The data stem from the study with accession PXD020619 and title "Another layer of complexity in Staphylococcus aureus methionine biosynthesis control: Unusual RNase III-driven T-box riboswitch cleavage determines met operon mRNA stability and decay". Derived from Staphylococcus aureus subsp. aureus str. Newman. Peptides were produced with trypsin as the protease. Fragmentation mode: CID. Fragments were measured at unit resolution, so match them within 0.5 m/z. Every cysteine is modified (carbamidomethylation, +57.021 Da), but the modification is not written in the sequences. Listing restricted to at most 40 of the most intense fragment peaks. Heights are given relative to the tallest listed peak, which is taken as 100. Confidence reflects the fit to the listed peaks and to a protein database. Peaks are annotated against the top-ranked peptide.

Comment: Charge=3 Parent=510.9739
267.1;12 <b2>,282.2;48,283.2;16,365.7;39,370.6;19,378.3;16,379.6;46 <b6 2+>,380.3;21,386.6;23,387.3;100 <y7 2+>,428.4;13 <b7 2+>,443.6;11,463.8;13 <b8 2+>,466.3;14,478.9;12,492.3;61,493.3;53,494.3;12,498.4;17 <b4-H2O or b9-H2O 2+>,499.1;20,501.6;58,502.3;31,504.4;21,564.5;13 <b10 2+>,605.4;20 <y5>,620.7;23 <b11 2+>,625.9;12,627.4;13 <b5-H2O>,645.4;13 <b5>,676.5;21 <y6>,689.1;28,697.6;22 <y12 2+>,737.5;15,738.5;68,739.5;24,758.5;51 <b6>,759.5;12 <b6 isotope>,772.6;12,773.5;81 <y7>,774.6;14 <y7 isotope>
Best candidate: HEK(+8)LELPASNIK(+8)K(+8)
ID confidence: almost certain, 99%
Elemental formula: C49[13C]18H115N13[15N]6O20
Error: +0.5 ppm
Explained intensity: 43%
Taxon: Staphylococcus aureus
Residues whose order the peaks leave open: K3-E5, S9-N10